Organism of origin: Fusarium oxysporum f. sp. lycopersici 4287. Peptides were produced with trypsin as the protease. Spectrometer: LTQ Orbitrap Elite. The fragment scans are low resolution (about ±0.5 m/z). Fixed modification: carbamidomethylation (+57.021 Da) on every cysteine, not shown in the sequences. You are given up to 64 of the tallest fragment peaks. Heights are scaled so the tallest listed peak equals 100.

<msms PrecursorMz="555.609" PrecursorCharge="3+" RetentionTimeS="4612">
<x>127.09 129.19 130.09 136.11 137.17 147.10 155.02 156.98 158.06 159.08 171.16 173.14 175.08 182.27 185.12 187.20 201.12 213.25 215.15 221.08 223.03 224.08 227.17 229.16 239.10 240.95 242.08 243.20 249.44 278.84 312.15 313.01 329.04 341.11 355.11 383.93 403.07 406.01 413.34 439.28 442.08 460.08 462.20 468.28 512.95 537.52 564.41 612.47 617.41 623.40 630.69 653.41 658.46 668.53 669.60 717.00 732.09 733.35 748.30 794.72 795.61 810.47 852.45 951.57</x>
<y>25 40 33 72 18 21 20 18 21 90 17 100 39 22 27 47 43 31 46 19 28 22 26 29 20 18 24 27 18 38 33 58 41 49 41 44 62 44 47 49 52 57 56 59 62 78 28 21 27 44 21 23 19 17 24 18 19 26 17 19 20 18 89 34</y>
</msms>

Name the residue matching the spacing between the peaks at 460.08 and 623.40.
The difference is 163.32, which corresponds to tyrosine (Y), residue mass 163.06.

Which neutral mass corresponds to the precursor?
1663.805 Da, obtained as 3 × (m/z − 1.00728).

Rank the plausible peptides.
GDSVLEIVGGDYQNAK
Assignment confidence: 0.99

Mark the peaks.
147.10 y1
460.08 y4
623.40 y5
852.45 y8
951.57 y9
173.14 b2
129.19 y1-H2O
155.02 b2-H2O
242.08 b3-H2O
512.95 b11-H2O++
658.46 b13-H2O++
136.11 imm(Y)